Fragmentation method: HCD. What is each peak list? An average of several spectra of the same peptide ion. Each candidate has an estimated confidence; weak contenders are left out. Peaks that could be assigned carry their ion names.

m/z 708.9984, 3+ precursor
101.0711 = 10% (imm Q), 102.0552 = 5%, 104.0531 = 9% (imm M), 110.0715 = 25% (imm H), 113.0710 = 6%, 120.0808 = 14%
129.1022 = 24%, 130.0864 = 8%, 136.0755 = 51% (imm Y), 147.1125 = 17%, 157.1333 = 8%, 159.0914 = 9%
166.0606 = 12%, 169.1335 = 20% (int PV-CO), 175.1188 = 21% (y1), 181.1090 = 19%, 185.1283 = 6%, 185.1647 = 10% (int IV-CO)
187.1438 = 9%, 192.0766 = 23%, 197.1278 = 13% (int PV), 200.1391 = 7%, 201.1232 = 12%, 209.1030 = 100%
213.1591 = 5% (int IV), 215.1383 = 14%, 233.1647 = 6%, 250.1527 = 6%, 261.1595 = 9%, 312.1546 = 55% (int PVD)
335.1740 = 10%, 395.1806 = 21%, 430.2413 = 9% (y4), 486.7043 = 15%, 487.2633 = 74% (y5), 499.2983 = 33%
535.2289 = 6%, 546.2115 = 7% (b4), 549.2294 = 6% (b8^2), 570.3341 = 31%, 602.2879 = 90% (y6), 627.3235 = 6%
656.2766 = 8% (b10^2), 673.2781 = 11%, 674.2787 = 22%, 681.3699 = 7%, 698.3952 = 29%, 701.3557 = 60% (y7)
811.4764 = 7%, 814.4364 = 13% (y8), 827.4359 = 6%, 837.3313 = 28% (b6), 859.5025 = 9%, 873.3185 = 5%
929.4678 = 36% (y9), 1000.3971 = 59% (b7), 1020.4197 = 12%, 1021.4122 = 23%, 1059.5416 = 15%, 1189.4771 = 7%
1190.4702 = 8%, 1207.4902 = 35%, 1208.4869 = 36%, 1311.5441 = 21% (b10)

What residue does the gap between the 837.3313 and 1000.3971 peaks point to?
The gap is 163.0658, which matches tyrosine (Y), residue mass 163.0633.

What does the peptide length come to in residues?
18 amino acid residues.

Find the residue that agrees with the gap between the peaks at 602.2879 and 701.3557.
The gap comes to 99.0678. The residue that fits is valine (V), residue mass 99.0684.

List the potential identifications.
MNYHQYYPVDIVN(+0.98)GPGTR (prob. 0.99)

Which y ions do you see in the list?
y1, y4, y5, y6, y7, y8 and y9.